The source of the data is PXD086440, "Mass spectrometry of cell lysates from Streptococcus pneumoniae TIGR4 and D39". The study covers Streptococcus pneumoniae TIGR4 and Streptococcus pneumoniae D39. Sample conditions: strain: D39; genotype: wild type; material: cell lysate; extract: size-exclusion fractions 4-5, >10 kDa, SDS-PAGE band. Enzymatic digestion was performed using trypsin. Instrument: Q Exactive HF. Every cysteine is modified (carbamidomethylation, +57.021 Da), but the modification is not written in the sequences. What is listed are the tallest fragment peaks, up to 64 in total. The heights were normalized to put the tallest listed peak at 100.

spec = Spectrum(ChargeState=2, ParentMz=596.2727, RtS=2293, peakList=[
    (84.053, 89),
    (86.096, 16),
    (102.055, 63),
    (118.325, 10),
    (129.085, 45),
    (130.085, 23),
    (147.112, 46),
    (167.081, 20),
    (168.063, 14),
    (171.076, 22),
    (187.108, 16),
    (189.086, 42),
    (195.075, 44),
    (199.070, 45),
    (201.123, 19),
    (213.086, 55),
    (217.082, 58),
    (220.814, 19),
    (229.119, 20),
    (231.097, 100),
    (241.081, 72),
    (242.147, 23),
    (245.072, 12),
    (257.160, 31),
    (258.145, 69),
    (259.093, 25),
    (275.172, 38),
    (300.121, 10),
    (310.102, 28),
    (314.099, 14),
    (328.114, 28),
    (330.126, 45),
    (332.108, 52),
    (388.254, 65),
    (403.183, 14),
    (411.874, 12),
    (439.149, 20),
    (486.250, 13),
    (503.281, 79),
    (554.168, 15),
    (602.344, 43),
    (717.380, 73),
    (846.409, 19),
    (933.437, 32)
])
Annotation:
147.112,y1 +K
275.172,y2 +Q
388.254,y3 +L
503.281,y4 +D
602.344,y5 +V
717.380,y6 +D
846.409,y7 +E
933.437,y8 +S
259.093,b2 +EE
130.085,y1-NH3
257.160,y2-H2O
258.145,y2-NH3
486.250,y4-NH3
241.081,b2-H2O
328.114,b3-H2O
102.055,a1
231.097,a2
189.086,internal-ES-CO
199.070,internal-ES-H2O
201.123,internal-DL-CO
217.082,internal-ES
229.119,internal-DL
242.147,internal-LQ
314.099,internal-SED-H2O
330.126,internal-DVD
332.108,internal-SED
86.096,immonium L/I
First choice: EESEDVDLQK, confident, 99%
Error: +0.5 ppm
Intensity explained: 72%
Bond coverage: 8 of 9
Species: Streptococcus pneumoniae